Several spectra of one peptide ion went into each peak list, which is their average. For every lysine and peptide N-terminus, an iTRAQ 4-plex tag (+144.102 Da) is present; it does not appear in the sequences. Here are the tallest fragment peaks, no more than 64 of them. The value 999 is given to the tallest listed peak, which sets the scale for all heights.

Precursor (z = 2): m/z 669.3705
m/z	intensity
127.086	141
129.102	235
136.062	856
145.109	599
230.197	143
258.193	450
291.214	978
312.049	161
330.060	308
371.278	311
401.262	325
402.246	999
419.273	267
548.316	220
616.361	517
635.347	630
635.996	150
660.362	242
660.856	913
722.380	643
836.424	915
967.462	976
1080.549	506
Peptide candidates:
1) IIMNSSEQK (prob. 99%)
Molecular formula: C51[13C]6H100N14[15N]2O18S; Theoretical neutral mass: 1336.7264 Da; Share of listed intensity explained: 84%; Bonds covered: 8 of 8; Order not fixed by the main ion series: none
Annotated peaks: 145.109 -> cleaved tag; 230.197 -> a1; 258.193 -> b1; 291.214 -> y1; 371.278 -> b2; 401.262 -> y2-H2O; 402.246 -> y2-NH3; 419.273 -> y2; 548.316 -> y3; 616.361 -> b4; 635.347 -> y4; 660.362 -> p-H2O^2; 660.856 -> p-NH3^2; 722.380 -> y5; 836.424 -> y6; 967.462 -> y7; 1080.549 -> y8

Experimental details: Sample organism: Plasmodium falciparum. Ions fragmented via HCD.